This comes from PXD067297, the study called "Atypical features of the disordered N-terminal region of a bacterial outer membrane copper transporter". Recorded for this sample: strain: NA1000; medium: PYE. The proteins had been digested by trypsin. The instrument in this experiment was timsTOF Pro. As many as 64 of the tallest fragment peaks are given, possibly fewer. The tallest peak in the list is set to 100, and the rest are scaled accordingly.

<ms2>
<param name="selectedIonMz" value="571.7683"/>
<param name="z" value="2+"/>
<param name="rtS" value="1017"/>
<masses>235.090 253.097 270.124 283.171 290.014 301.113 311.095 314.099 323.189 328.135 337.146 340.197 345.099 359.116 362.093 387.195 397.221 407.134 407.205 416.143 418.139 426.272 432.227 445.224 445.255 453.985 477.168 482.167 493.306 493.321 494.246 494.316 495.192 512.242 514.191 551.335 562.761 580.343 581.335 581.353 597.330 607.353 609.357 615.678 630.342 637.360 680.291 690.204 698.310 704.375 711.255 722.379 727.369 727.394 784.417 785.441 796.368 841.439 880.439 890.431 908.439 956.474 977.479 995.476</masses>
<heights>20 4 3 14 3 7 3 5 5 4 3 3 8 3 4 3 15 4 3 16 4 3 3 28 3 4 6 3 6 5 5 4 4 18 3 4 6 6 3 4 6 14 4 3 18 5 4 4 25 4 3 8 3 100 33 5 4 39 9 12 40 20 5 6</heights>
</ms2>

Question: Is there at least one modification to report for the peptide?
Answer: None to report.

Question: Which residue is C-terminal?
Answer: Glutamate, symbol E.

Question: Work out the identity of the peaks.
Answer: y2 at 235.090; int(ADGG) at 301.113; int(GPGK) at 340.197; b4 at 359.116; b5 at 416.143; int(KPIS) at 426.272; y4 at 445.224; b6-H2O at 495.192; p-H2O++ at 562.761; int(PGKPIS) at 580.343; y6 at 630.342; b8-H2O at 680.291; b8 at 698.310; y7 at 727.394; y8 at 784.417; y9 at 841.439; b10-H2O at 890.431; b10 at 908.439; y10 at 956.474; b11-H2O at 977.479; b11 at 995.476

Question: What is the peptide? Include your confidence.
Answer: DADGGPGKPISE
Assignment confidence: almost certain, 99%